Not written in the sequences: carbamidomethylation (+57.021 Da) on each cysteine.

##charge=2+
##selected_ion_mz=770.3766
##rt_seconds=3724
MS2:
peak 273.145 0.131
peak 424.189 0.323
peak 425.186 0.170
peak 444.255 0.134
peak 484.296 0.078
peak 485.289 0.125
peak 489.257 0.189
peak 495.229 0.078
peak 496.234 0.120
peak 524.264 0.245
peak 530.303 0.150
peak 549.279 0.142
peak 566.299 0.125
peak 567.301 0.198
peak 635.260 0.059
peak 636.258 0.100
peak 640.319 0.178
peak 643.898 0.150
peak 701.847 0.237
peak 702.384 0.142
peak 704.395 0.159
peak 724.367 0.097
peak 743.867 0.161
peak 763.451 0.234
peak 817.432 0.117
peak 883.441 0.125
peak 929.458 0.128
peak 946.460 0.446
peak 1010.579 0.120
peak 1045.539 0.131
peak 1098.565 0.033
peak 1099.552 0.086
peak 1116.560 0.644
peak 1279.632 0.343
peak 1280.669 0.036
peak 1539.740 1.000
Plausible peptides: {"M(ox)LYAVEDFAHLSK": "99%"}
PTMs: oxidation on M1
Formula: C70H106N16O21S
Error: -3.4 ppm
Share of listed intensity explained: 52%
Bonds covered: 7 of 12
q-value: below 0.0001
From protein: DNA-directed RNA polymerase subunit beta (rpoB, A5FIJ3)
Protein positions: 969-981
Protein's organism: Flavobacterium johnsoniae
Neutral mass: 1538.739 Da
Assignments:
mz,ion
1539.740,parent
1116.560,y10
946.460,y8
1279.632,y11
424.189,b3
640.319,y11++
702.384,y6
1045.539,y9
817.432,y7
1099.552,y10-NH3
484.296,y4
495.229,b4
1098.565,y10-H2O

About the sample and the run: Biological source: Flavobacterium johnsoniae. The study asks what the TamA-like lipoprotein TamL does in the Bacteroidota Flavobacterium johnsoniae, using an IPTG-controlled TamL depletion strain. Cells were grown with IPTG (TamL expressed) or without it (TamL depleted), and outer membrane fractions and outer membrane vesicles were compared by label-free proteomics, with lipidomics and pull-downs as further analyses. Sample details: medium: CYE medium. Proteolytic enzyme: trypsin. The instrument used was timsTOF Pro.